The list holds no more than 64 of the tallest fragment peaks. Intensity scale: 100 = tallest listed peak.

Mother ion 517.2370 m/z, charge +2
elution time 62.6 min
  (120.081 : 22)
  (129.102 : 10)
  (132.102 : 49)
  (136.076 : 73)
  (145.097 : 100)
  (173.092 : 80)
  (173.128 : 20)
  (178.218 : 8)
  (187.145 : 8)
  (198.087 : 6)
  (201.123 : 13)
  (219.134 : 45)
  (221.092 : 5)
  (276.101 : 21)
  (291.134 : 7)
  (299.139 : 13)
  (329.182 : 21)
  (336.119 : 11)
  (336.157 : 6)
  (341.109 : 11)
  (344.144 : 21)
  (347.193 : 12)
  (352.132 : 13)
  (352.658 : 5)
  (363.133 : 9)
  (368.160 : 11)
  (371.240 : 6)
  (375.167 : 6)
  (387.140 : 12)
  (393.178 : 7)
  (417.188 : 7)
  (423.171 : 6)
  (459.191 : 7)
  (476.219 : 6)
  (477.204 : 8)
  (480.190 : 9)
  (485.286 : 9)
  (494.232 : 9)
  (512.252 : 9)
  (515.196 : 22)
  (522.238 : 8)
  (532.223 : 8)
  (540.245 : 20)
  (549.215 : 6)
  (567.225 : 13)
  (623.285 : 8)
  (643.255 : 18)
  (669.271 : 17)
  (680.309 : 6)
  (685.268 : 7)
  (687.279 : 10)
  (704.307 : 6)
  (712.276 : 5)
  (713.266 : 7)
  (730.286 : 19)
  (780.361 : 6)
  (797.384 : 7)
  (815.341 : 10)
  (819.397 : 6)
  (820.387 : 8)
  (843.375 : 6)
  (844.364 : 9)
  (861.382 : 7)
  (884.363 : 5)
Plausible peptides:
- TAYGFM(ox)QSI - 99%
Mods: oxidation on M6
Intensity explained: 72%
Cleavages seen: 7 of 8
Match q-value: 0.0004
From protein: Lysosomal dipeptide transporter MFSD1 (MFSD1, Q9H3U5)
Protein's organism: Homo sapiens
Observed mass: 1032.459 Da
Stretches of unproven order: T1-A2
Fragment annotation: [(120.081, "immonium F"), (132.102, "y1"), (136.076, "immonium Y"), (145.097, "a2"), (173.092, "b2"), (201.123, "y2-H2O"), (219.134, "y2"), (221.092, "internal YG"), (276.101, "internal M(ox)Q"), (329.182, "y3-H2O"), (336.157, "b3"), (347.193, "y3"), (352.132, "internal GFM(ox)"), (363.133, "internal M(ox)QS"), (368.160, "internal YGF"), (375.167, "b4-H2O"), (393.178, "b4"), (423.171, "internal FM(ox)Q"), (476.219, "y4-H2O"), (477.204, "y4-NH3"), (480.190, "internal GFM(ox)Q"), (494.232, "y4"), (512.252, "a5"), (515.196, "internal YGFM(ox)"), (522.238, "b5-H2O"), (540.245, "b5"), (623.285, "y5-H2O"), (669.271, "b6-H2O"), (680.309, "y6-H2O"), (687.279, "b6"), (797.384, "y7-CH4SO"), (815.341, "b7"), (843.375, "y7-H2O"), (844.364, "y7-NH3"), (861.382, "y7"), (884.363, "b8-H2O")]

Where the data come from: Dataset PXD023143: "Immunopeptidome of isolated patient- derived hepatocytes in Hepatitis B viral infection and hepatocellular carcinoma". Sampled organism(s): Homo sapiens. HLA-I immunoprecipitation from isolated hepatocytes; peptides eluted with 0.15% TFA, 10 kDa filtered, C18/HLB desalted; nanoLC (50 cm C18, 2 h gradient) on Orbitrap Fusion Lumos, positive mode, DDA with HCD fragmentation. Enzyme field: none; sample not digested. Data were collected with HCD fragmentation on Orbitrap Fusion Lumos.